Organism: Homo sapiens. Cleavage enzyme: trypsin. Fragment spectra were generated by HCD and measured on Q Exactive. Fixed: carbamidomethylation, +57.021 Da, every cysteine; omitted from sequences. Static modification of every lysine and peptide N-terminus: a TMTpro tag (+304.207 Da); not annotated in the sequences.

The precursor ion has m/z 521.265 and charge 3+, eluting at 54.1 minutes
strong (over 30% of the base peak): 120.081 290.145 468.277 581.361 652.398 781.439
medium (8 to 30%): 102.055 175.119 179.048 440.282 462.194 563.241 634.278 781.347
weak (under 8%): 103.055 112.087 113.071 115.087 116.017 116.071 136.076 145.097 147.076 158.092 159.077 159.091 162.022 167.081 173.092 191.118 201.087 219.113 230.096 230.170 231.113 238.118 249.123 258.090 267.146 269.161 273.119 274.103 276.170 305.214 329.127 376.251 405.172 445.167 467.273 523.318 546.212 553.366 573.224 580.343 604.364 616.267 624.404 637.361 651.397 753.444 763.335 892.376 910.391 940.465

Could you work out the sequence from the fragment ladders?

The precursor ion at m/z 521.265 carries charge 3+, so its neutral mass is 1560.773 Da.

Series: y; read from: C-terminus; start: water plus a proton (19.018):
y1 175.119: +156.101 = R
y2 290.145: +115.026 = D
y3 405.172: +115.027 = maybe D
y4 462.194: +57.022 = G
y5 563.241: +101.047 = T
y6 634.278: +71.037 = A
y7 781.347: +147.069 = F
y8 910.391: +129.044 = E
Gap from the last y ion to MH+: 651.39 = a gap that this step does not resolve

Start at 1.007 (a proton) and follow the b series from the N-terminus:
b1 468.277: +467.270 = Y with the terminal +304.21
b2 581.361: +113.084 = L/I
b3 652.398: +71.037 = A
b4 781.439: +129.041 = E

So far the sequence reads YLAEFATG[gap 115.027]DR, with masses in place of the unread parts. L stands for leucine or isoleucine, which have the same mass.

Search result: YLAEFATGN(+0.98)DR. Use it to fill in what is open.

- N(+0.98): calculated 115.027, observed 115.027
The peptide's calculated mass is 1560.774 Da.

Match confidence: confident
Fragment assignments: 102.055 (imm. E), 112.087 (imm. R-NH3), 120.081 (imm. F), 136.076 (imm. Y), 145.097 (internal-AT-CO), 158.092 (y1-NH3), 159.077 (internal-TG), 173.092 (internal-AT), 175.119 (y1), 191.118 (internal-FA-CO), 201.087 (internal-AE), 219.113 (internal-FA), 273.119 (y2-NH3), 274.103 (internal-TGN(+0.98)), 290.145 (y2), 305.214 (intact tag), 405.172 (y3), 440.282 (a1), 445.167 (y4-NH3), 462.194 (y4), 468.277 (b1), 546.212 (y5-NH3), 553.366 (a2), 563.241 (y5), 581.361 (b2), 616.267 (y6-H2O), 624.404 (a3), 634.278 (y6), 652.398 (b3), 753.444 (a4), 763.335 (y7-H2O), 781.347 (y7), 781.439 (b4), 892.376 (y8-H2O), 910.391 (y8)